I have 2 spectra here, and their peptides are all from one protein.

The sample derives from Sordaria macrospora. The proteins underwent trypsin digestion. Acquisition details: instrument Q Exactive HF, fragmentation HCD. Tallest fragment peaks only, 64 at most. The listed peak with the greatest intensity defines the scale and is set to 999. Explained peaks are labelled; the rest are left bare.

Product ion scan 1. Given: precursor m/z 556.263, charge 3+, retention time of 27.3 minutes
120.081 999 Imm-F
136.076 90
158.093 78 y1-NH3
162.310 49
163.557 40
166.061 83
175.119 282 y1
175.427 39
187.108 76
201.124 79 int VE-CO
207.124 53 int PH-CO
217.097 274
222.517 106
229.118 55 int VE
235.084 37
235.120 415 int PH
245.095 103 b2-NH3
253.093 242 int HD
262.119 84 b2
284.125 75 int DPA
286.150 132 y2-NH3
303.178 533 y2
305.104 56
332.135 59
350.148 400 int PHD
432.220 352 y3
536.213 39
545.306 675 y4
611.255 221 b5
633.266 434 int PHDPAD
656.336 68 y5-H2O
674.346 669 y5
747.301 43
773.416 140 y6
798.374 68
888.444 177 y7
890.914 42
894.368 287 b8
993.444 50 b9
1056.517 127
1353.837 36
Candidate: FNPHDPADVELEQR (confidence 0.99)

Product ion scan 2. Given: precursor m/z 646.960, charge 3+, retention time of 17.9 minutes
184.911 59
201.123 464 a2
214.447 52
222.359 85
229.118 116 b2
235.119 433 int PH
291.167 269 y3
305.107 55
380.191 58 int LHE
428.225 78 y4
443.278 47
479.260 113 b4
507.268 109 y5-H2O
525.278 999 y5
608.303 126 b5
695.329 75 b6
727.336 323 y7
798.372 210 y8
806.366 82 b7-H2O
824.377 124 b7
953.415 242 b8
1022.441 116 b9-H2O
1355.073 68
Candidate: DILHESEESTASDPHSGK (confidence 0.99)

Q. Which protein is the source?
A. SH3 domain-containing protein (SMACR_07376, A0A8S8ZRZ9).

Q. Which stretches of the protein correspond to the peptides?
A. DILHESEESTASDPHSGK (954-971), FNPHDPADVELEQR (994-1007).

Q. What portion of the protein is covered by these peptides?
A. 32 of 1181 residues (3%).